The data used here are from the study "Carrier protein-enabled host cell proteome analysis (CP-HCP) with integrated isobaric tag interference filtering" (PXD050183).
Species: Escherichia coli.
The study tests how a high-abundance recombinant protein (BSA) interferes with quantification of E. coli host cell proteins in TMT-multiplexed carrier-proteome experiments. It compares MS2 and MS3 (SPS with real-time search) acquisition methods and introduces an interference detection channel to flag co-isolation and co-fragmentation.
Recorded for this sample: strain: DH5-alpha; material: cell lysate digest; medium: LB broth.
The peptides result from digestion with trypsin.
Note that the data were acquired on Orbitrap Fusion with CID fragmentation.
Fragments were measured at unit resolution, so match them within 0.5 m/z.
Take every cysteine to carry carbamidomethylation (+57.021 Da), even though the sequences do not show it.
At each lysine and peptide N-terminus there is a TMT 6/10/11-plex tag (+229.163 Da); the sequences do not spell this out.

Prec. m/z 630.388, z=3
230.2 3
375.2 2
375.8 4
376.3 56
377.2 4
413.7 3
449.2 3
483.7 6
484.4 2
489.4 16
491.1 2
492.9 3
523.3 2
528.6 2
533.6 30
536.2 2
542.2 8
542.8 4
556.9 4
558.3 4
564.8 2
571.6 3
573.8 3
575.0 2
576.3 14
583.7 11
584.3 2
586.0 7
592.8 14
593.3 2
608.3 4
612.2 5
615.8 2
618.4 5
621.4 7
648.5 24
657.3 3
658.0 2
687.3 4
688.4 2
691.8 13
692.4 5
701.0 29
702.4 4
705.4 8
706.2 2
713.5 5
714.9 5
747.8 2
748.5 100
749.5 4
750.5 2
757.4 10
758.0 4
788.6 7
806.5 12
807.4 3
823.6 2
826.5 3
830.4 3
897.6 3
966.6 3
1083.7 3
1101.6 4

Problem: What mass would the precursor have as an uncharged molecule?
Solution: (m/z − 1.00728) × 3 = 1888.142 Da.

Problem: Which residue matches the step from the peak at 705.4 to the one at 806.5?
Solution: The gap comes to 101.1. The residue that fits is threonine (T), residue mass 101.0.

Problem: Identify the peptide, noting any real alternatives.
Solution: ALDAIIASVTESLK
Confidence in the match: 99%
Other contenders: none close

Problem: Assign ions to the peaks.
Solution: y1 (376.3), y1 isotope (377.2), y2 (489.4), b8^2+ (492.9), b9-H2O^2+ (533.6), y3-H2O (558.3), y3 (576.3), b10-H2O^2+ (583.7), b10^2+ (592.8), b11-H2O^2+ (648.5), b11^2+ (657.3), b12-H2O^2+ (691.8), b12^2+ (701.0), y4 (705.4), y4 isotope (706.2), b5 (713.5), b13-H2O^2+ (748.5), b13^2+ (757.4), y5 (806.5), y5 isotope (807.4), b6 (826.5), b7 (897.6), b9 (1083.7)